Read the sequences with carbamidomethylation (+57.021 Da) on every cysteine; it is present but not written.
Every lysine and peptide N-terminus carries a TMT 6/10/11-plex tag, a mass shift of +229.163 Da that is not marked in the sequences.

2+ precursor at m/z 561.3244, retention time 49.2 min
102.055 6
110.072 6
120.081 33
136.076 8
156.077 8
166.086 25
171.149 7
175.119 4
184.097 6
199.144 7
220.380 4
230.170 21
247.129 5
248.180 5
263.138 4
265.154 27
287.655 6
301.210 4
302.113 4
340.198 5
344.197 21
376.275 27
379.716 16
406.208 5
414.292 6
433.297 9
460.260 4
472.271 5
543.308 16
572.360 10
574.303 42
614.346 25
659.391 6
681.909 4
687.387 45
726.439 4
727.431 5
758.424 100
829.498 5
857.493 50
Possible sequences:
1. TENIAVVF, probability 99%
Modifications: only the fixed ones | Elemental formula: C49[13C]4H85N10[15N]O15 | Theoretical neutral mass: 1120.6331 Da | Intensity explained: 63% | Neutral mass: 1120.634 Da
Labelled peaks:
- 166.086: y1 +F
- 265.154: y2 +V
- 460.260: b2 +TE
- 574.303: b3 +N
- 687.387: b4 +I
- 758.424: b5 +A
- 857.493: b6 +V
- 659.391: a4
- 829.498: a6
- 171.149: internal VV-CO
- 199.144: internal VV
- 102.055: immonium E
- 120.081: immonium F
- 230.170: whole tag

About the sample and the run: Sample origin: Oceanidesulfovibrio marinus. Cells lysed by sonication in 8 M urea; reduced, alkylated, trypsin digested; TMT labelled, pooled; high-pH reverse-phase fractionation; nanoLC-MS/MS on Q Exactive Plus, NSI positive mode, data-dependent acquisition. Recorded for this sample: run type: fraction series; strain: CS1; material: cells. The proteins underwent trypsin digestion. Acquisition: HCD on Q Exactive Plus.